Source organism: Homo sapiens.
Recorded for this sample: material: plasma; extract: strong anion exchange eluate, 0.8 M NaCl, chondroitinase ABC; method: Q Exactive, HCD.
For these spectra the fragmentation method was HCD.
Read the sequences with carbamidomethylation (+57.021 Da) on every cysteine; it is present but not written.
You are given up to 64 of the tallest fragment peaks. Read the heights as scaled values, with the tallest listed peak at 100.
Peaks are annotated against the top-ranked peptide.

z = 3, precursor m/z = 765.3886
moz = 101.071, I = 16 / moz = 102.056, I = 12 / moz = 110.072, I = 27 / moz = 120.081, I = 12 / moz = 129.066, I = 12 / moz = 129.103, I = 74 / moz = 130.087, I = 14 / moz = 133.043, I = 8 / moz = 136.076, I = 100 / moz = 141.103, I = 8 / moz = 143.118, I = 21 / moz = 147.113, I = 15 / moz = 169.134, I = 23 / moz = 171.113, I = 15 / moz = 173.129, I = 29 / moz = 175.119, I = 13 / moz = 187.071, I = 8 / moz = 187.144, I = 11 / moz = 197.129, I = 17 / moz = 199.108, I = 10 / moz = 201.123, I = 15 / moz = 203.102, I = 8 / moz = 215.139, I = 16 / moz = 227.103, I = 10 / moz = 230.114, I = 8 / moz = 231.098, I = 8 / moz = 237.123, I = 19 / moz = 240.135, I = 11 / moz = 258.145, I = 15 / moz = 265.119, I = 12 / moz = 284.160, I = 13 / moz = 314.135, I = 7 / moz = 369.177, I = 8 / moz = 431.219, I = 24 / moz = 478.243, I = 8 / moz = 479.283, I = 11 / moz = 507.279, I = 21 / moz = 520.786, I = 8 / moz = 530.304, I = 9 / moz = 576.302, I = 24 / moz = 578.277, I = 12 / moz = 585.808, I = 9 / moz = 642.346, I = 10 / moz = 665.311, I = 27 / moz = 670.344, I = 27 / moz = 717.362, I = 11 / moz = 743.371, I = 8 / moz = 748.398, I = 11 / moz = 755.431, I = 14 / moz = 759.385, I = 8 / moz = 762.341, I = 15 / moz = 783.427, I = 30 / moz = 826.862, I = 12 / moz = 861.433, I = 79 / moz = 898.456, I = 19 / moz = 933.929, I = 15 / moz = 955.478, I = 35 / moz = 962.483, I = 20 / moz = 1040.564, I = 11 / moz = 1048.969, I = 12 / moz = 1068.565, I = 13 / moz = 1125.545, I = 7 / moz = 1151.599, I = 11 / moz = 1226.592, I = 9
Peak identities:
y1 +K	147.113
y5	578.277
y6 +S	665.311
y8 +PV	861.433
y8++	431.219
y9 +T	962.483
y10 +Y	1125.545
y11 +T	1226.592
b4	507.279
b5 +Y	670.344
b6 +I	783.427
b7 +N[Deamidated]	898.456
b8 +G	955.478
b8++	478.243
b9 +I	1068.565
b12++ +TYT	717.362
y1-H2O	129.103
y1-NH3	130.087
y2-H2O	258.145
y4-H2O++	237.123
b10-H2O	1151.599
b10-H2O++	576.302
a4	479.283
a5	642.346
a6	755.431
a9	1040.564
p-H2O+++	759.385
int GI-CO	143.118
int PV-CO	169.134
int GI	171.113
int IT-CO	187.144
int PV	197.129
int TP	199.108
int IT	215.139
int TY	265.119
int PVS	284.160
imm(E)	102.056
imm(H)	110.072
imm(Y)	136.076
Best candidate: RHNVYIN[Deamidated]GITYTPVSSTNEK, very strong, 99%
PTMs: deamidation on N7
Elemental formula: C100H156N28O34
Mass error: +4.4 ppm
Bonds covered: 12 of 19
Protein match: Alpha-2-macroglobulin (A2M, P01023)
Residues: 645-664
Species: Homo sapiens
Precursor neutral mass: 2293.144 Da
Residues the ladder does not order: R1-V4, P13-V14, S16-E19